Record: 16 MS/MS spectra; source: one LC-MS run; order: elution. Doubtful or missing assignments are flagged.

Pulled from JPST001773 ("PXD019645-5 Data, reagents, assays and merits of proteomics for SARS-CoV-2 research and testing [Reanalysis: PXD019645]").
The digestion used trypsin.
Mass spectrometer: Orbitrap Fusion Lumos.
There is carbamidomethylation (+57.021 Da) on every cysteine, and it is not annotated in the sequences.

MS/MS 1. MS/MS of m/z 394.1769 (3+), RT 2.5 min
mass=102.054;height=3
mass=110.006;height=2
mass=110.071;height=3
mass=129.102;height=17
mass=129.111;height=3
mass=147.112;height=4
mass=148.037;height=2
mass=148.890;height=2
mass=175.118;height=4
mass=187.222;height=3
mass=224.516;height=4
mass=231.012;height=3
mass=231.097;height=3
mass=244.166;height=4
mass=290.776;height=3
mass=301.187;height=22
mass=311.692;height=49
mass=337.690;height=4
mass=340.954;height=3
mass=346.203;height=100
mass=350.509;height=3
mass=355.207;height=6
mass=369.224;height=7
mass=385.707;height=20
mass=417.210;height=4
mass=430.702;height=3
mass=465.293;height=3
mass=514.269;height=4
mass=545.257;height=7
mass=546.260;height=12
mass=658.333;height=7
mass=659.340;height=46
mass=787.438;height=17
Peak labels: no ion series assigned
Best hit: not identified
Precursor neutral mass: 1179.509 Da

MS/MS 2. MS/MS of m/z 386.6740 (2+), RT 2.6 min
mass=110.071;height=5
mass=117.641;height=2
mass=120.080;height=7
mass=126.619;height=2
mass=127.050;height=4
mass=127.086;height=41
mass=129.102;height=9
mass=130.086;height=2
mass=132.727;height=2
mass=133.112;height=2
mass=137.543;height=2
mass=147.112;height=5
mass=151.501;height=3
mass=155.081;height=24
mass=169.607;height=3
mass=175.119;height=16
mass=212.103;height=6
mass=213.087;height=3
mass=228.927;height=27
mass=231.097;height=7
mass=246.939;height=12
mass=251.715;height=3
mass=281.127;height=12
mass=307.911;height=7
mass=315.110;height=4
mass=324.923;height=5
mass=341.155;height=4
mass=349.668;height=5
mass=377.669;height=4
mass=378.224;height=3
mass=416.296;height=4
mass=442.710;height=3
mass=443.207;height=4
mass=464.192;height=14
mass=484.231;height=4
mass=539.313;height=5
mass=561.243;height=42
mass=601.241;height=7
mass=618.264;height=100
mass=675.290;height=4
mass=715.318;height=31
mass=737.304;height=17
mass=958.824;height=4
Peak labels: 618.264 [y5], 561.243 [y4], 127.086 [a2], 155.081 [b2], 175.119 [y1], 464.192 [y3], 281.127 [y4++], 601.241 [y5-NH3], 212.103 [b3], 377.669 [precursor-H2O++], 315.110 [internal-GPC], 675.290 [y6]
Best hit: PGGPCER
Reliability: 0.45
Precursor neutral mass: 771.333 Da

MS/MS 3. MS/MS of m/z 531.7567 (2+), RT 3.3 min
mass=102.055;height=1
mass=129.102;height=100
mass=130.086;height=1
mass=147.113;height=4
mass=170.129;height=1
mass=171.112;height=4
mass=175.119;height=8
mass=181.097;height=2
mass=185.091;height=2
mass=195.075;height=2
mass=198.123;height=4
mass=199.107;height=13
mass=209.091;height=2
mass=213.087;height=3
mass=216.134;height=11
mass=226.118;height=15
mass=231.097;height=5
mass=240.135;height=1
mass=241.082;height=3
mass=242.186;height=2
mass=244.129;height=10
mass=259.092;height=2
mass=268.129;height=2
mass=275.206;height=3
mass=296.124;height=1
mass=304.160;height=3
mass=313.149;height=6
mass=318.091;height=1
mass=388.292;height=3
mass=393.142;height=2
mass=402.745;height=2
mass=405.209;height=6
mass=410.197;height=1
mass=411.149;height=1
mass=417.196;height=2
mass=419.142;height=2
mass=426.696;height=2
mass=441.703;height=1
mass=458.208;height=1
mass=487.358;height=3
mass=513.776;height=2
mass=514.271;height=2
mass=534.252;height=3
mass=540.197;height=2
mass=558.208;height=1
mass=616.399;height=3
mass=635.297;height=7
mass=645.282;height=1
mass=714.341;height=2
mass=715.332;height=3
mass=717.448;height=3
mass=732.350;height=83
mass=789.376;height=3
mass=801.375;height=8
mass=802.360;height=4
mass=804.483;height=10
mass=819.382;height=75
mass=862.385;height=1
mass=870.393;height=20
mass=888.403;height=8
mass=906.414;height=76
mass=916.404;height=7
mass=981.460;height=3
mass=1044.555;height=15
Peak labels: 129.102 [y1-H2O], 732.350 [y7], 819.382 [y8], 226.118 [b2-H2O], 216.134 [a2], 244.129 [b2], 888.403 [a9], 801.375 [y8-H2O], 916.404 [b9], 635.297 [y6], 313.149 [b3-H2O], 147.113 [y1], 802.360 [y8-NH3], 715.332 [y7-NH3], 714.341 [y7-H2O], 185.091 [internal-SP], 130.086 [y1-NH3], 410.197 [y8++], 102.055 [Imm-E]
Best hit: KDSPSEGSQK
Reliability: 0.70
Precursor neutral mass: 1061.499 Da

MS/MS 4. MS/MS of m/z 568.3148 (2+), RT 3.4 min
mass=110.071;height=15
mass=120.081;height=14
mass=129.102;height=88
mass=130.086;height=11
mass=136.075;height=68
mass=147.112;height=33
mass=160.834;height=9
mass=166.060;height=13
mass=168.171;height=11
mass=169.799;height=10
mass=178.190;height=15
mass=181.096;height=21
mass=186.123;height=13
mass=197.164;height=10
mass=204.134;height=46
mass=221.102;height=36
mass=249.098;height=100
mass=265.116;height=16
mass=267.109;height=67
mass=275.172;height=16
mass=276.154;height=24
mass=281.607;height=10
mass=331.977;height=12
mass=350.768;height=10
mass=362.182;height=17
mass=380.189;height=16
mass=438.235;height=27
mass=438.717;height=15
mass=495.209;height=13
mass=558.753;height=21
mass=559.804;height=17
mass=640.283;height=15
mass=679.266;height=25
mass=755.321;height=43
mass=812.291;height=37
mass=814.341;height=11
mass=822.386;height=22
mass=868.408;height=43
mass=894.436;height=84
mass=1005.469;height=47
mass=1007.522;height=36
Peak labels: no ion series assigned
Best hit: no confident match
Precursor neutral mass: 1134.615 Da

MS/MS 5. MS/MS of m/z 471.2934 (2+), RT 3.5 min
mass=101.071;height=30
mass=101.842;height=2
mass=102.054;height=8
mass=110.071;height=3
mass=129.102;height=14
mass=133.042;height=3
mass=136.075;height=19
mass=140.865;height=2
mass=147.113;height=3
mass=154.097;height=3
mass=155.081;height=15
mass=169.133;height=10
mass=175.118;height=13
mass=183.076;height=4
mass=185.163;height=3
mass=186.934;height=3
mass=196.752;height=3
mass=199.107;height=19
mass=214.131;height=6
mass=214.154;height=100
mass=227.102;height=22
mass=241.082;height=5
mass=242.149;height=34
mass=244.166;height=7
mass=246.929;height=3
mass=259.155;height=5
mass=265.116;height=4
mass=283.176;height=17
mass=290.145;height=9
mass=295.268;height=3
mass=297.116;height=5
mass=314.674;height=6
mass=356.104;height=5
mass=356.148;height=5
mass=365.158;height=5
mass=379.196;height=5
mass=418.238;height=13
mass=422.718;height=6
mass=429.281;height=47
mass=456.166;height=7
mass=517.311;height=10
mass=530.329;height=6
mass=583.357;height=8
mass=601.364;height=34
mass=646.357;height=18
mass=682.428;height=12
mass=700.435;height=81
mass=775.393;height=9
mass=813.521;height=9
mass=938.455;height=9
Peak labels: no ion series assigned
Best hit: no peptide assigned
Precursor neutral mass: 940.572 Da

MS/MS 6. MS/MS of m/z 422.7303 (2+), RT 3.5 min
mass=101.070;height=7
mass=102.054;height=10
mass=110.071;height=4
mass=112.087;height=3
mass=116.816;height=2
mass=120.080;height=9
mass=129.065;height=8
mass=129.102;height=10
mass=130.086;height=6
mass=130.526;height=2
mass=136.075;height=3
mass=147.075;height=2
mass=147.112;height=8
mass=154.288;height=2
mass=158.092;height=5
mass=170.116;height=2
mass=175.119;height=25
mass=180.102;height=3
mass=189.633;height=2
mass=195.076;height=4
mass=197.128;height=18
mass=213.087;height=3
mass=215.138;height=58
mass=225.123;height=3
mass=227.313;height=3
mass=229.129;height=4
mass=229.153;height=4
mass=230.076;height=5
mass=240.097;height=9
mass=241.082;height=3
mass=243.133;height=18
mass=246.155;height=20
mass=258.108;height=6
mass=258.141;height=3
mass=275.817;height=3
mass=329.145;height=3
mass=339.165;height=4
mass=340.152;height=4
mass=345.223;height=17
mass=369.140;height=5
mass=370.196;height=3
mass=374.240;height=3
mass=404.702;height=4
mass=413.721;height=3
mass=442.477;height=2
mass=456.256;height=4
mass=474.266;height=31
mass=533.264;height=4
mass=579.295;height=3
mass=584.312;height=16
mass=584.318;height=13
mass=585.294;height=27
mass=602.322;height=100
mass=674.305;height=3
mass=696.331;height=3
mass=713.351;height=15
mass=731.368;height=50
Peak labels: 602.322 [y5], 215.138 [a2], 731.368 [y6], 474.266 [y4], 585.294 [y5-NH3], 175.119 [y1], 246.155 [y2], 243.133 [b2], 345.223 [y3], 713.351 [y6-H2O], 584.318 [y5-H2O], 102.054 [Imm-E], 240.097 [internal-EQ-H2O], 101.070 [Imm-Q], 258.108 [internal-EQ], 158.092 [y1-NH3], 229.129 [y2-NH3], 456.256 [y4-H2O], 413.721 [precursor-H2O++], 112.087 [Imm-R-NH3], 225.123 [b2-H2O]
Best hit: LEQEVAR
Reliability: 0.98
Share of listed intensity explained: 72%
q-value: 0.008
Precursor neutral mass: 843.446 Da
Order not fixed by the main ion series: none

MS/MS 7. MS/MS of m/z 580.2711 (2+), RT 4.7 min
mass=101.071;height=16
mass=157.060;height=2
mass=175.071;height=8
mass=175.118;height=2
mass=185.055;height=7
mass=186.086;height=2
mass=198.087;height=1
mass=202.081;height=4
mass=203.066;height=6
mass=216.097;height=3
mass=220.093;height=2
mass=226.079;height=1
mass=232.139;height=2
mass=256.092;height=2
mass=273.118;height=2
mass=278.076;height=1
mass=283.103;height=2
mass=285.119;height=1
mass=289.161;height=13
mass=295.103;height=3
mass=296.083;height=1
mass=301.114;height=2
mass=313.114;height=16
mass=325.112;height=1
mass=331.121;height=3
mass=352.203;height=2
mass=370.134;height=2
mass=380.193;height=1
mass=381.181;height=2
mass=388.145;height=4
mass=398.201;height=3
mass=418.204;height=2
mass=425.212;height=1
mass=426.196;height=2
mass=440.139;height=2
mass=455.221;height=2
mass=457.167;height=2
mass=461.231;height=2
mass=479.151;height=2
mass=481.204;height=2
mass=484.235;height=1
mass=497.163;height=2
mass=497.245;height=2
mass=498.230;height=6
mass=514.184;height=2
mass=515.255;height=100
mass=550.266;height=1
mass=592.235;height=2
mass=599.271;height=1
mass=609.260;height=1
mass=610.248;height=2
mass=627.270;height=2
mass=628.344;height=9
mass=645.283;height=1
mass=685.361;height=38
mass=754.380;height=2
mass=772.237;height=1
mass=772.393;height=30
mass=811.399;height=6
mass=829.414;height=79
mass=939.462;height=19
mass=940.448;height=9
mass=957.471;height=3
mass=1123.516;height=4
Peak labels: no ion series assigned
Best hit: unknown
Precursor neutral mass: 1158.528 Da

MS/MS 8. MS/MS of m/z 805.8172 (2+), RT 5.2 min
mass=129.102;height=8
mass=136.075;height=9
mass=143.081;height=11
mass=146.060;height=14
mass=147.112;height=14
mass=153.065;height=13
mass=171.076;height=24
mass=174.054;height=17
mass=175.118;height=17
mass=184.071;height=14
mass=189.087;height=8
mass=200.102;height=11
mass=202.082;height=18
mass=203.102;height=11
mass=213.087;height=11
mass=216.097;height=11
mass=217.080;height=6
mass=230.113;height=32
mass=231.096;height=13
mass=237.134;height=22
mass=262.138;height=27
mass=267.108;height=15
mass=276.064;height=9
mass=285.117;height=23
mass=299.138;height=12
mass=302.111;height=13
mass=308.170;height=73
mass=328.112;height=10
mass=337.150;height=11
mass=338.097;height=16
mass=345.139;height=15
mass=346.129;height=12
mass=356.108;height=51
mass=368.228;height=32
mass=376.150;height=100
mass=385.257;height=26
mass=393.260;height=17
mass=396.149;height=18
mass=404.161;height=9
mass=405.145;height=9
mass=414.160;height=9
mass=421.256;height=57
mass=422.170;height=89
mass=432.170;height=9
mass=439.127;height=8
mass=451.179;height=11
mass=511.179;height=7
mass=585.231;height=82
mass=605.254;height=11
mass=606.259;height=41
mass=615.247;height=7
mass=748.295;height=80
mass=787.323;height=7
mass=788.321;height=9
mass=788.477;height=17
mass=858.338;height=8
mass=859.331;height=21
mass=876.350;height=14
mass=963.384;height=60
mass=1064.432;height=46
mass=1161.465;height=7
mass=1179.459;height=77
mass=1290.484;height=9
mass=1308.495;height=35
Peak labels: no ion series assigned
Best hit: unknown
Precursor neutral mass: 1609.620 Da

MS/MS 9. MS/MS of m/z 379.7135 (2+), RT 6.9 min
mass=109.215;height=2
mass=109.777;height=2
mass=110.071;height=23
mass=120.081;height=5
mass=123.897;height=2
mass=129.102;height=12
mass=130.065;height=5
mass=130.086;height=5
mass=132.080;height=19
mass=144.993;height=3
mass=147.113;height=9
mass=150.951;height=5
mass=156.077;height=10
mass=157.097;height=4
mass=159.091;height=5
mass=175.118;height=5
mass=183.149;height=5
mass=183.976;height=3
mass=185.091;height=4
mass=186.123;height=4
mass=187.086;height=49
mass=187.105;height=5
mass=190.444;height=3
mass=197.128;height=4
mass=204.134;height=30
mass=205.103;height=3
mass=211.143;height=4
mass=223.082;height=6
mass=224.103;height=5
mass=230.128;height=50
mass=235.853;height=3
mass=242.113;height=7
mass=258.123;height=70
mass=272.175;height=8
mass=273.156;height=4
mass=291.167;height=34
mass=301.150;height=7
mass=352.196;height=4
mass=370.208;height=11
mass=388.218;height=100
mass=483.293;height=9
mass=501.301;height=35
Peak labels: no ion series assigned
Best hit: unidentified
Precursor neutral mass: 757.412 Da

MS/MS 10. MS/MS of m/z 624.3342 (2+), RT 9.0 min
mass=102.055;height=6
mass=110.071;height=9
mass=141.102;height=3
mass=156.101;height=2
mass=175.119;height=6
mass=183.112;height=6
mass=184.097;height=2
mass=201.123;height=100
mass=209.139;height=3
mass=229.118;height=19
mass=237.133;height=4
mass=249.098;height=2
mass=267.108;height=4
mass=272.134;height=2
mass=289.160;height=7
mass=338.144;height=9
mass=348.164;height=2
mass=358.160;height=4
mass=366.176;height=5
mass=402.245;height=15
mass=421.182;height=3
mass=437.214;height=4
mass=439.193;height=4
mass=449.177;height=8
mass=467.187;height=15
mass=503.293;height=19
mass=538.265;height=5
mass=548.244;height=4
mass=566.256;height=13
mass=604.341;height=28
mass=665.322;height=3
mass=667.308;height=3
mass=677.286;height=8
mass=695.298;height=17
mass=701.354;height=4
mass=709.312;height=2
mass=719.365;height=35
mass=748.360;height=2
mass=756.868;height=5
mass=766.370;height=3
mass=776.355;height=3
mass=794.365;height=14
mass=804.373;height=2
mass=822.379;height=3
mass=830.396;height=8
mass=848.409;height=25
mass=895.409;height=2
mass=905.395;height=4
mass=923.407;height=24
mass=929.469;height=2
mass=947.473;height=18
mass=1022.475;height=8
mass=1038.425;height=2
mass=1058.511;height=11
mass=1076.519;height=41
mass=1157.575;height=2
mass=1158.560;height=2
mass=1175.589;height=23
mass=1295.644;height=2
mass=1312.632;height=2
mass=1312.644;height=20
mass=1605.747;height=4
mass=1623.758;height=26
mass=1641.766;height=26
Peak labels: no ion series assigned
Best hit: unknown
Precursor neutral mass: 1246.654 Da

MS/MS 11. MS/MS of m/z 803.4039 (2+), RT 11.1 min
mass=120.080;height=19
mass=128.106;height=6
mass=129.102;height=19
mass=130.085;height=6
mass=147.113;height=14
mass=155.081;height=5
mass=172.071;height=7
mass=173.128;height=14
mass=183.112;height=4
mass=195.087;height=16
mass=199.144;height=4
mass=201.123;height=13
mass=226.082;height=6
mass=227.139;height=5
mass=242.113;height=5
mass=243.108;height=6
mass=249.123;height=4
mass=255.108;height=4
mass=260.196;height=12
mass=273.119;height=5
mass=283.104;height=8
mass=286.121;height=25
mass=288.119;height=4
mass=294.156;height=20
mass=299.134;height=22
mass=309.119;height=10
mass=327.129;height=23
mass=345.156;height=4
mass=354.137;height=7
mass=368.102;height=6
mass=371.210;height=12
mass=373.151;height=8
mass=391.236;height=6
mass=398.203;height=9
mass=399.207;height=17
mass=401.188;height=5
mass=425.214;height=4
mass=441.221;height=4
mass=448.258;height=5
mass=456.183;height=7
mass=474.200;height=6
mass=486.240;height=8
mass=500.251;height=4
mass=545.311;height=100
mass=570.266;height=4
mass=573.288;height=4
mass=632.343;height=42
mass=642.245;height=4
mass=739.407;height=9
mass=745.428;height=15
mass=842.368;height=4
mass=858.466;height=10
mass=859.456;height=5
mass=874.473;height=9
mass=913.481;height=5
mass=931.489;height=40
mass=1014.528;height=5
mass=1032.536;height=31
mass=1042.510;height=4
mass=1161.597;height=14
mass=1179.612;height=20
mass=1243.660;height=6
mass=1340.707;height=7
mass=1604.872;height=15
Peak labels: no ion series assigned
Best hit: unassigned
Precursor neutral mass: 1604.793 Da

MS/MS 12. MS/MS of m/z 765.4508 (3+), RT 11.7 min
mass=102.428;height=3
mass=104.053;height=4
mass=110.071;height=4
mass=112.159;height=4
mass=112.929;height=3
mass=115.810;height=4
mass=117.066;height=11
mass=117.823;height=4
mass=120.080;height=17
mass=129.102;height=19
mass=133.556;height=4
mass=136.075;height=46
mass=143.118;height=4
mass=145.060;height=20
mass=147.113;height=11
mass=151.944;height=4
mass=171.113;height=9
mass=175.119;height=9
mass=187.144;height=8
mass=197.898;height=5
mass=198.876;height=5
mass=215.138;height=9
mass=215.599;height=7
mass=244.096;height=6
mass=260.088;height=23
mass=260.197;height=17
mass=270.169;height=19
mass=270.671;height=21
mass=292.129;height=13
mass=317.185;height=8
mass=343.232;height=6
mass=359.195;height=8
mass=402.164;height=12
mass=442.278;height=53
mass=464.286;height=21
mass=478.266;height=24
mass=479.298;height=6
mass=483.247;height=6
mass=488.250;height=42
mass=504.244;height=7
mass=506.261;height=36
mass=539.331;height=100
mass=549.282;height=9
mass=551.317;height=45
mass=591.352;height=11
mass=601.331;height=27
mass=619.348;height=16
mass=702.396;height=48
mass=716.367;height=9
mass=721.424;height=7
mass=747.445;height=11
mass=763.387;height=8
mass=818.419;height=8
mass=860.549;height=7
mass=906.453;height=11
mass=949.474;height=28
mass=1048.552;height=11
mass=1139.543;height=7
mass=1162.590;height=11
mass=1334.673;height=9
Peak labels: no ion series assigned
Best hit: unassigned
Precursor neutral mass: 2293.331 Da

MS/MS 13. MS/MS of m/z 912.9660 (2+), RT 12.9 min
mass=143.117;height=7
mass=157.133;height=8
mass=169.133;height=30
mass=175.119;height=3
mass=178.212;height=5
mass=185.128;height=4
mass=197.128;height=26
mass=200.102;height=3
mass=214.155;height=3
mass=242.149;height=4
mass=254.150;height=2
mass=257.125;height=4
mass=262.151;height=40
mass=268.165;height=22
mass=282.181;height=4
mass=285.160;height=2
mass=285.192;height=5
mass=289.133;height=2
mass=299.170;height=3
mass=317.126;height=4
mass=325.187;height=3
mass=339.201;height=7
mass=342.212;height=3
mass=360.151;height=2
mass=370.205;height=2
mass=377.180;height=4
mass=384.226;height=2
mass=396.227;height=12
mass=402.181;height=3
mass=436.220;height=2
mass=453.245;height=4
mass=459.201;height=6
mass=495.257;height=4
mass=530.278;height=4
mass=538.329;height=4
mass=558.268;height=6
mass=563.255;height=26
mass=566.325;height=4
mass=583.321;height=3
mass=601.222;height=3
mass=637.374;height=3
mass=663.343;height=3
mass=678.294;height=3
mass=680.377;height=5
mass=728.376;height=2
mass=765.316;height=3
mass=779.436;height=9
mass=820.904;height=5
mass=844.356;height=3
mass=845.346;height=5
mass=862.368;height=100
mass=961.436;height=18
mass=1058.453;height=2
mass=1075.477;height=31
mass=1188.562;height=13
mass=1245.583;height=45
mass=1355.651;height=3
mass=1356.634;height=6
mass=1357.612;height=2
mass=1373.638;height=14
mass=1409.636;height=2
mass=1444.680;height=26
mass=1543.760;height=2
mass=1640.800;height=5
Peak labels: no ion series assigned
Best hit: unknown
Precursor neutral mass: 1823.917 Da

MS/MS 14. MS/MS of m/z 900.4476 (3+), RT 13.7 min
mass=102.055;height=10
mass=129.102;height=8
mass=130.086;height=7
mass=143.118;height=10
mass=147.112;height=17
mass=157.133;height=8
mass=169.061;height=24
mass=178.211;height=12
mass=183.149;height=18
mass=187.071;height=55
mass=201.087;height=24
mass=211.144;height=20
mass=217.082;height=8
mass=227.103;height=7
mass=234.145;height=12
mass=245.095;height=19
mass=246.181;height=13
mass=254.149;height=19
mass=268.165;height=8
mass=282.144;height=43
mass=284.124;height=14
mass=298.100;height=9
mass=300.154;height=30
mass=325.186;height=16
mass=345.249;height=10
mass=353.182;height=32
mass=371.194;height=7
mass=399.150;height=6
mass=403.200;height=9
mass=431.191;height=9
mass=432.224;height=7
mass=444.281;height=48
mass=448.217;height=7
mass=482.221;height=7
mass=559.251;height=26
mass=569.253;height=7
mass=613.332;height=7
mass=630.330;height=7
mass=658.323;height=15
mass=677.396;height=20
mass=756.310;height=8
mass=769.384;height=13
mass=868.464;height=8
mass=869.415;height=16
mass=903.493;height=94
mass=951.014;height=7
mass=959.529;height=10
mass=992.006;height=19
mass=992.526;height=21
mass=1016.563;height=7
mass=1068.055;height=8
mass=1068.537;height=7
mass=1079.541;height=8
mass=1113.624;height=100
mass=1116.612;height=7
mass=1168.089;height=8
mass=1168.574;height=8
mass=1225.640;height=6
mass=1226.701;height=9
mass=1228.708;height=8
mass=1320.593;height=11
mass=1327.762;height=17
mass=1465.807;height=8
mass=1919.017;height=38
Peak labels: no ion series assigned
Best hit: not identified
Precursor neutral mass: 2698.321 Da
Seems to contain ions of: EGLAESEPM[Oxidation]ICHTLPLPEGFQVVK [z=3] - 147.112 [y1], 187.071 [b2], 246.181 [y2], 300.154 [b3], 345.249 [y3], 371.194 [b4], 677.396 [y6], 903.493 [y8], 1113.624 [y10], 1327.762 [y12]

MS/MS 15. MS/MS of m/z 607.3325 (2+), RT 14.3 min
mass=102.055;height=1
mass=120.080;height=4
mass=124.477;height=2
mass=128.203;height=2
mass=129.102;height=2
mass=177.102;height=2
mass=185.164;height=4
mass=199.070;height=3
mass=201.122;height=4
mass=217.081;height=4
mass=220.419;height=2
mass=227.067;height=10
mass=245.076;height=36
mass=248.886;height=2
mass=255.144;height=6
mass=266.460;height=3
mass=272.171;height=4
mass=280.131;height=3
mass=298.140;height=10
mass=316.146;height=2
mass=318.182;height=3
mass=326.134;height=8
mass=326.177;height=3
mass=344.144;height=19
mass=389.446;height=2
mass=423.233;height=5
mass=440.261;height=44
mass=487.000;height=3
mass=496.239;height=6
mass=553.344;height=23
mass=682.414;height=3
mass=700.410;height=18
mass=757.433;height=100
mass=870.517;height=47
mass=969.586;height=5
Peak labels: 757.433 [y7], 870.517 [y8], 245.076 [b2], 344.144 [b3], 700.410 [y6], 227.067 [b2-H2O], 326.134 [b3-H2O], 496.239 [b5-H2O], 969.586 [y9], 217.081 [a2], 102.055 [Imm-E]
Best hit: DEVLGVNIQAR
Reliability: 0.80
Precursor neutral mass: 1212.650 Da

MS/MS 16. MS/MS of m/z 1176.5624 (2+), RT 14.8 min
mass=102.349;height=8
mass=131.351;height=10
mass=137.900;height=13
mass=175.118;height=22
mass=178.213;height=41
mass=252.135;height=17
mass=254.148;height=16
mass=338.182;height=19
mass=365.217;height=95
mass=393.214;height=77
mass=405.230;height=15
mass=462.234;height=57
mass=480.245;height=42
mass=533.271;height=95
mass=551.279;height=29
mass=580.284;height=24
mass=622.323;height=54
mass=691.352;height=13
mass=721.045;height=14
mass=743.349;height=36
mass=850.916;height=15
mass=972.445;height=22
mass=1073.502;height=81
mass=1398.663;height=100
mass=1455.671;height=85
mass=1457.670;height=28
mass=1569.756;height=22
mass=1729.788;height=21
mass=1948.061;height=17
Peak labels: no ion series assigned
Best hit: no peptide assigned
Precursor neutral mass: 2351.110 Da